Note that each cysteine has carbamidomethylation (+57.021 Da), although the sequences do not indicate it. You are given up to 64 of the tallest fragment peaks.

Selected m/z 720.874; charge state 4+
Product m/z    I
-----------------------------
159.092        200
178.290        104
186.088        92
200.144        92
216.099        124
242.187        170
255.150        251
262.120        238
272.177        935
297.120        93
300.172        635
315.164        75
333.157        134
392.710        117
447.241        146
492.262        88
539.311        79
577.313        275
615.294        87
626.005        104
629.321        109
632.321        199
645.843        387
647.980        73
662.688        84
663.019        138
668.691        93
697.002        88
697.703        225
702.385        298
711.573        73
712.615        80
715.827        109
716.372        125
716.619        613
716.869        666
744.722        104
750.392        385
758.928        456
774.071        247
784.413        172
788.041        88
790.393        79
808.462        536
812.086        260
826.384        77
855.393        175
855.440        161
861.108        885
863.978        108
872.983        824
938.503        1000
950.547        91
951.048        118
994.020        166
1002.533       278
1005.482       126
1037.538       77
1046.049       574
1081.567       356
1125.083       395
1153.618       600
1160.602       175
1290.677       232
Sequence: WLFNASASQMEVLIHPQSVIHSMVR
Confidence in the match: 0.99
Modifications: none | Formula: C129H202N36O35S2 | Monoisotopic mass: 2879.4575 Da | Explained intensity: 85% | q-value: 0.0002 | Protein: 1-deoxy-D-xylulose 5-phosphate reductoisomerase (dxr, Q8X8Y1) | Species: Escherichia coli | Stretches of unproven order: W1-L2, P16-I20, S22-R25
Fragment ions: 159.092 [imm. W], 186.088 [int(NA)], 216.099 [int(SQ)], 262.120 [int(FN)], 272.177 [a2], 300.172 [b2], 315.164 [y5^2+], 333.157 [int(FNA)], 447.241 [b3], 492.262 [y4], 539.311 [y14^3+], 577.313 [y10^2+], 615.294 [b5-17], 626.005 [y16^3+], 629.321 [y5], 632.321 [b5], 645.843 [y11^2+], 668.691 [y17^3+], 697.703 [y18^3+], 702.385 [y12^2+], 716.372 [parent-18^4+], 716.619 [parent-17^4+], 716.869 [parent-17^4+ iso1], 750.392 [y20^3+], 758.928 [y13^2+], 774.071 [y21^3+], 790.393 [b7], 808.462 [y14^2+], 812.086 [y22^3+], 861.108 [y23^3+], 863.978 [y15-18^2+], 872.983 [y15^2+], 938.503 [y16^2+], 994.020 [y17-17^2+], 1002.533 [y17^2+], 1005.482 [b9], 1037.538 [y18-17^2+], 1046.049 [y18^2+], 1081.567 [y19^2+], 1125.083 [y20^2+], 1153.618 [y10], 1160.602 [y21^2+], 1290.677 [y11]

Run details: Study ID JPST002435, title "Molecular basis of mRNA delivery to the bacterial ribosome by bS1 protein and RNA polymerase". The analysed material came from Escherichia coli. Digestion protease: trypsin. Instrument used: Orbitrap Fusion Lumos. Fragmentation used: HCD.